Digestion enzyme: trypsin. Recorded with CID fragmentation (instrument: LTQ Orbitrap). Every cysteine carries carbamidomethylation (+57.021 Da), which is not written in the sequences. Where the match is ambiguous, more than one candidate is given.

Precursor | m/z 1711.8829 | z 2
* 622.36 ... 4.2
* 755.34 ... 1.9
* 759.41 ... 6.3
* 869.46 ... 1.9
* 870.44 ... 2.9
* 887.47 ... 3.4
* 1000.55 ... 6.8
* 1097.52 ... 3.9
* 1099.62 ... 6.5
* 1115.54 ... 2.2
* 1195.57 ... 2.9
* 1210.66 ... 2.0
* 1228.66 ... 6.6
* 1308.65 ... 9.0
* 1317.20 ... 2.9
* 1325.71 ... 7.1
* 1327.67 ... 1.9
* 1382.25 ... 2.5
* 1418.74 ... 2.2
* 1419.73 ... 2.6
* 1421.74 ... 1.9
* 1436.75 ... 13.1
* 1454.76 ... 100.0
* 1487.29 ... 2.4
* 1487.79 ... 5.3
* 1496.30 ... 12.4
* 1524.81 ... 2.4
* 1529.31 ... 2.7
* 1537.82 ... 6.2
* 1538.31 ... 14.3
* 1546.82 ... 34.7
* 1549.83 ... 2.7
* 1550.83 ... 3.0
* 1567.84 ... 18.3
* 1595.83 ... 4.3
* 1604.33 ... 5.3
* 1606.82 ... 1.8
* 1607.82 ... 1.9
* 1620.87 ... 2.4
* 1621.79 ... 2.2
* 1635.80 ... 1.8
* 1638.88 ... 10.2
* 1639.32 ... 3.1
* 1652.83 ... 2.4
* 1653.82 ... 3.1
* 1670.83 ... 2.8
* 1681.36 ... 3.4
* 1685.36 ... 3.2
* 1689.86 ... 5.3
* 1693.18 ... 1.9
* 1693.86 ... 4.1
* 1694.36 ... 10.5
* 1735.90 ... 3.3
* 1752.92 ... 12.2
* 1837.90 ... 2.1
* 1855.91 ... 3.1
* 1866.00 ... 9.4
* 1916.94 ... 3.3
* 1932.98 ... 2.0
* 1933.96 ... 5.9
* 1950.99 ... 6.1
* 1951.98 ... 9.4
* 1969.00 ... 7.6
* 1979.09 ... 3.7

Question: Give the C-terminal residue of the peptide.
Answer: Lysine, written K.

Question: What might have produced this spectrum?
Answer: {"TNDTPMIGTLAGANSLLNALPEEVIQHTFNLK": "confident, 99%"}

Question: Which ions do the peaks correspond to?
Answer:
| m/z | ion |
|---|---|
| 622.36 | y5+ |
| 759.41 | y6+ +H |
| 887.47 | y7+ +Q |
| 1000.55 | y8+ +I |
| 1099.62 | y9+ +V |
| 1228.66 | y10+ +E |
| 1454.76 | y12+ +PE |
| 1567.84 | y13+ +L |
| 1638.88 | y14+ +A |
| 1752.92 | y15+ +N |
| 1866.00 | y16+ +L |
| 1979.09 | y17+ +L |
| 1325.71 | y25++ |
| 1382.25 | y26++ +I |
| 1496.30 | y28++ +PM |
| 1546.82 | y29++ +T |
| 1604.33 | y30++ +D |
| 1115.54 | b11+ |
| 1670.83 | b17+ |
| 1855.91 | b19+ +NA |
| 1969.00 | b20+ +L |
| 869.46 | y7-H2O+ |
| 870.44 | y7-NH3+ |
| 1210.66 | y10-H2O+ |
| 1436.75 | y12-H2O+ |
| 1549.83 | y13-H2O+ |
| 1550.83 | y13-NH3+ |
| 1620.87 | y14-H2O+ |
| 1735.90 | y15-NH3+ |
| 1317.20 | y25-NH3++ |
| 1487.29 | y28-H2O++ |
| 1487.79 | y28-NH3++ |
| 1537.82 | y29-H2O++ |
| 1538.31 | y29-NH3++ |
| 1595.83 | y30-NH3++ |
| 755.34 | b7-H2O+ |
| 1097.52 | b11-H2O+ |
| 1652.83 | b17-H2O+ |
| 1653.82 | b17-NH3+ |
| 1837.90 | b19-H2O+ |
| 1950.99 | b20-H2O+ |
| 1951.98 | b20-NH3+ |